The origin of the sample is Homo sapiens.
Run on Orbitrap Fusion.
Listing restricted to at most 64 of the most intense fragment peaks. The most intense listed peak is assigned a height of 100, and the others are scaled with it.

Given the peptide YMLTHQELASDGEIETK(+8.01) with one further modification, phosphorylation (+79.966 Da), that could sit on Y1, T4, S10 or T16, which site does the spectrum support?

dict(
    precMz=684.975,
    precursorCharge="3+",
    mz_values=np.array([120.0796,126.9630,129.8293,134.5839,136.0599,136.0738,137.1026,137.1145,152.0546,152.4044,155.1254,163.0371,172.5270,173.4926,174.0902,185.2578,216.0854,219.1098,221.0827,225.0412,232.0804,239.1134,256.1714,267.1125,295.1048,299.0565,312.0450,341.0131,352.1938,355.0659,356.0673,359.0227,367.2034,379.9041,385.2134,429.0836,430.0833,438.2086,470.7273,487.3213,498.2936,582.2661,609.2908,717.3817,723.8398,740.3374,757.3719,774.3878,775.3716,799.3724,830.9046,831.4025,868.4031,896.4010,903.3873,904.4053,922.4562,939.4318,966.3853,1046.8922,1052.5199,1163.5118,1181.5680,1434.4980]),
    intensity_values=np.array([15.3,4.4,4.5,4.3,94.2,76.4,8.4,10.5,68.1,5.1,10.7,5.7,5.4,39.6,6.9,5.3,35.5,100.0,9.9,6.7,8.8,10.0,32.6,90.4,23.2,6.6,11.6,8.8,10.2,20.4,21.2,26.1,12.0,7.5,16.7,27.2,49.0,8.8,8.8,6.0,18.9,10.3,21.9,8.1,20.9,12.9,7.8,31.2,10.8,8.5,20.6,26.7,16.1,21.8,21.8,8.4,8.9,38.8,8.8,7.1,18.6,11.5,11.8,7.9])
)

The peptide is YMLTHQELAS(+79.97)DGEIETK(+8.01), with the modification on S10. S10 fits b7 at 903.3873 and y8 at 966.3853; the alternative, T4, fails to. What is seen for y2 at 256.1714, y3 at 385.2134 and y4 at 498.2936 fits S10 and does not fit T16. Take b2 at 295.1048, b7 at 903.3873 and y8 at 966.3853: this evidence fits S10 and not Y1.

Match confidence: very strong
Explained peaks: 120.0796 (y2-NH3^2+) | 136.0738 (immonium Y) | 137.1145 (y1-H2O) | 155.1254 (y1) | 256.1714 (y2) | 267.1125 (a2) | 295.1048 (b2) | 352.1938 (internal LTH) | 367.2034 (y3-H2O) | 385.2134 (y3) | 498.2936 (y4) | 723.8398 (y13-H3PO4^2+) | 774.3878 (y14-H3PO4^2+) | 799.3724 (y7) | 830.9046 (y15-H3PO4^2+) | 831.4025 (y15-H3PO4^2+ isotope) | 868.4031 (y8-H3PO4) | 896.4010 (y16-H3PO4^2+) | 903.3873 (b7) | 904.4053 (b7 isotope) | 939.4318 (y9-H3PO4) | 966.3853 (y8) | 1052.5199 (y10-H3PO4) | 1181.5680 (y11-H3PO4)